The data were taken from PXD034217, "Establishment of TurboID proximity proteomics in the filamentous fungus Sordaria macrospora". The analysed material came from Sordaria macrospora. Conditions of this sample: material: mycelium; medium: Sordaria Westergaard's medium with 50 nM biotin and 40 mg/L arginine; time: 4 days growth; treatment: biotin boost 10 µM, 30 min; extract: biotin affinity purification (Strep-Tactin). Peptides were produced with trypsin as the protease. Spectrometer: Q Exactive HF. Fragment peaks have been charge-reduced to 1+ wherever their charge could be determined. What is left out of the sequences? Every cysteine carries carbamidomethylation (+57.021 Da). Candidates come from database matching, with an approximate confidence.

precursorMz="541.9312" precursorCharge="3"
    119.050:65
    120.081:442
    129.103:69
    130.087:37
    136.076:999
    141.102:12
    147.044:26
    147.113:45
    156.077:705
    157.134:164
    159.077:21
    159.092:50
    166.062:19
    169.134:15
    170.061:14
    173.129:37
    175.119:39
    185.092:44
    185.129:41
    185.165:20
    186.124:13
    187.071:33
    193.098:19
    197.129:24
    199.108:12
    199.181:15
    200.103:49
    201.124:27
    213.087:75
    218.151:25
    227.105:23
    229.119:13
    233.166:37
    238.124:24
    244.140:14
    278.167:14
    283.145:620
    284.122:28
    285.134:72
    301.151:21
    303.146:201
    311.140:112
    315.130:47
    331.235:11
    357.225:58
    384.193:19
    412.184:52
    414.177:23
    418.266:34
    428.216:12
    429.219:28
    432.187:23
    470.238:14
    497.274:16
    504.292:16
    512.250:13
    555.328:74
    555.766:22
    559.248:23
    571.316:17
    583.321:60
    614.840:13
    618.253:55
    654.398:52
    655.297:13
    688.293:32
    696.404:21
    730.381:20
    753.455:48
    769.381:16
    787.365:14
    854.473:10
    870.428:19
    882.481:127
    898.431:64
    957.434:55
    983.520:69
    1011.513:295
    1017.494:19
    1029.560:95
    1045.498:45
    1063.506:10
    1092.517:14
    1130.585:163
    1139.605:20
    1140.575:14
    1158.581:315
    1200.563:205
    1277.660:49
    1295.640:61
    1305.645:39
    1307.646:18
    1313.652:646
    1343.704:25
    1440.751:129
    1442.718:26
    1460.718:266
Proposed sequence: YFLSRPEIGEEFH (prob. 99%)
Modifications: none; Molecular formula: C76H106N18O22; Matched intensity: 60%; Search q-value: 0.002; From protein: Pyruvate carboxylase (SMACR_05967, A0A8S8ZUM7)
Peak annotations: 120.081 imm(F) | 136.076 imm(Y) | 156.077 y1+ | 159.077 GE-CO internal | 173.129 LS-CO internal | 187.071 GE internal | 199.108 PE-CO internal | 201.124 LS internal | 227.105 PE internal | 244.140 SR internal | 283.145 a2+ | 285.134 y2-H2O+ | 303.146 y2+ | 311.140 b2+ | 357.225 LSR internal | 414.177 y3-H2O+ | 432.187 y3+ | 470.238 SRPE internal | 504.292 FLSR internal | 618.253 y5+ | 655.297 PEIGEE internal | 957.434 y8+ | 1200.563 y10+ | 1295.640 y11-H2O+ | 1313.652 y11+ | 1442.718 y12-H2O+ | 1460.718 y12+